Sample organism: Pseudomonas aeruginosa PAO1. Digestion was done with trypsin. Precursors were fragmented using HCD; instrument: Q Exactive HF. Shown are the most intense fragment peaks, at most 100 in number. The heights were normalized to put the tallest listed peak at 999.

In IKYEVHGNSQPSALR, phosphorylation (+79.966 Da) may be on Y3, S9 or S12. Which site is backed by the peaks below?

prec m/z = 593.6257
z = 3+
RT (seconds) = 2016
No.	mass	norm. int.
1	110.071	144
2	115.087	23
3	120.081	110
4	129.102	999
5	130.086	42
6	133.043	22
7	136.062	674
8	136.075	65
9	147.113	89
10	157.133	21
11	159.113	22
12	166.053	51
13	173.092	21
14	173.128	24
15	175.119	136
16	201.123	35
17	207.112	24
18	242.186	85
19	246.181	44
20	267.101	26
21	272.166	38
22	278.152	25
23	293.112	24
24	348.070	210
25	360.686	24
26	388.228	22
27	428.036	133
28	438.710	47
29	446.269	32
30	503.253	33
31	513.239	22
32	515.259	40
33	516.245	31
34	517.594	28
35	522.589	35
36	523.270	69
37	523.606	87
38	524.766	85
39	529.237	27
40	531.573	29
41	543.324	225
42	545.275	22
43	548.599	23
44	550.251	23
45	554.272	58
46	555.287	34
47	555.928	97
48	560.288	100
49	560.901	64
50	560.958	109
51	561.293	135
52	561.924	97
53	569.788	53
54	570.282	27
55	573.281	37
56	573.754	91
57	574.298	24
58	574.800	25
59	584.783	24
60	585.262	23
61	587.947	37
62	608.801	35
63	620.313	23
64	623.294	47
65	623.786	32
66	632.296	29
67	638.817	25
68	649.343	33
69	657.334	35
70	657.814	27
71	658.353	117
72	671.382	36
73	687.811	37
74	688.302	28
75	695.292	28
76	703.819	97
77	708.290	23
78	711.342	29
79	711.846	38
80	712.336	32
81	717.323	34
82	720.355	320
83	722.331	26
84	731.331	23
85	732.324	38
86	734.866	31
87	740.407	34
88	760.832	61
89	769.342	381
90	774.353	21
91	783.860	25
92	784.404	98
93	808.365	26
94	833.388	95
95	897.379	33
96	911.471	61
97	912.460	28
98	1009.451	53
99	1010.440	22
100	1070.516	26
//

S9, not S12, is consistent with y5^2+ at 272.166, y5 at 543.324 and y6 at 671.382. S9 fits y10^2+ at 573.754, y11^2+ at 623.294 and y9 at 1009.451; the alternative, Y3, fails to. Position of the modification: S9. Written out: IKYEVHGNS(+79.97)QPSALR.

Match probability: 99%
Peaks accounted for: 175.119 -> y1 | 446.269 -> y4 | 543.324 -> y5 | 272.166 -> y5^2+ | 671.382 -> y6 | 1009.451 -> y9 | 573.754 -> y10^2+ | 623.294 -> y11^2+ | 687.811 -> y12^2+ | 769.342 -> y13^2+ | 833.388 -> y14^2+ | 555.928 -> y14^3+ | 242.186 -> b2 | 740.407 -> y7-H3PO4 | 911.471 -> y9-H3PO4 | 524.766 -> y10-H3PO4^2+ | 574.298 -> y11-H3PO4^2+ | 638.817 -> y12-H3PO4^2+ | 720.355 -> y13-H3PO4^2+ | 760.832 -> y13-NH3^2+ | 784.404 -> y14-H3PO4^2+ | 569.788 -> b10-H3PO4^2+ | 587.947 -> parent-NH3^3+ | 529.237 -> int YEVH | 110.071 -> H immonium | 136.075 -> Y immonium | 574.800 -> y11-H3PO4^2+ isotope